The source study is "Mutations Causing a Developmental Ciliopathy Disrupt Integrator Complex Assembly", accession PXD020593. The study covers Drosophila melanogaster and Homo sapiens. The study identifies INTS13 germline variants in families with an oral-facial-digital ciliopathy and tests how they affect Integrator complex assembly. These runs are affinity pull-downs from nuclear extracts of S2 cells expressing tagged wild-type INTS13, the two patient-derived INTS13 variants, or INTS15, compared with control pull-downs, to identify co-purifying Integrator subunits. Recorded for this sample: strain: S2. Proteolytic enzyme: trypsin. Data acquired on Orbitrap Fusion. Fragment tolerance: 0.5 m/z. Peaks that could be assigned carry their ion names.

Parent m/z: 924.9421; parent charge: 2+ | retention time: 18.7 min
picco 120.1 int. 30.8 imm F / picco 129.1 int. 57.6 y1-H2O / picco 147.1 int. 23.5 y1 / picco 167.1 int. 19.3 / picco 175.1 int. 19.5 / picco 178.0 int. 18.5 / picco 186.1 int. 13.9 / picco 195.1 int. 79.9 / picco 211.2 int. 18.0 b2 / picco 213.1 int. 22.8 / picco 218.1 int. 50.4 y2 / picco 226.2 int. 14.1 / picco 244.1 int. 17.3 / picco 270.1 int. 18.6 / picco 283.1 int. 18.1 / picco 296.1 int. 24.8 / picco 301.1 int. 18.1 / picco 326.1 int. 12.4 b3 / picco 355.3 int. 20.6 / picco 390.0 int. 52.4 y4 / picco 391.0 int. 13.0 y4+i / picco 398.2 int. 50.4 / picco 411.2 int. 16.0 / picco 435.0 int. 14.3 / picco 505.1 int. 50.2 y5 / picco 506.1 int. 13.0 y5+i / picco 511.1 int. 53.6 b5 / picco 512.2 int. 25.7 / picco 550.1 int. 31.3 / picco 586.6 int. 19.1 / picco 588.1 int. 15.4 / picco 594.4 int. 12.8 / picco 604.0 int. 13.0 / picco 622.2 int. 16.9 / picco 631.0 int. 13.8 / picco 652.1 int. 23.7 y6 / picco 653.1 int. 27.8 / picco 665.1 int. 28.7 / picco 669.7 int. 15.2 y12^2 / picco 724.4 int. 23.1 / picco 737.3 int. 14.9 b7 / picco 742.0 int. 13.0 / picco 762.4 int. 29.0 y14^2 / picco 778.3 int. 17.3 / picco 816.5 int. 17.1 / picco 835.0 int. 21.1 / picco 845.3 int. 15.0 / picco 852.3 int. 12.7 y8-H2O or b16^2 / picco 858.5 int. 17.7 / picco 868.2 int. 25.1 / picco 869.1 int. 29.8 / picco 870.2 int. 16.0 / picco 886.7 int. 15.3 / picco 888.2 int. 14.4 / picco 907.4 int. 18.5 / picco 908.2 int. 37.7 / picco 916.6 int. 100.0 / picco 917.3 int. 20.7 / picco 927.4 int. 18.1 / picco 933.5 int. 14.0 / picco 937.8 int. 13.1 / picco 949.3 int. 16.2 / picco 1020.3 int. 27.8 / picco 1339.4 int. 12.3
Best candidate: IPDGKPENQFAFN[+0.9840]GDAK (secure)
Formula: C82H121N21O28 | Monoisotopic mass: 1847.8690 Da | Share of listed intensity explained: 30% | Precursor neutral mass: 1847.870 Da | Order taken from the database: I1-P2, G4-K5, P6-E7, N8-A11, G14-D15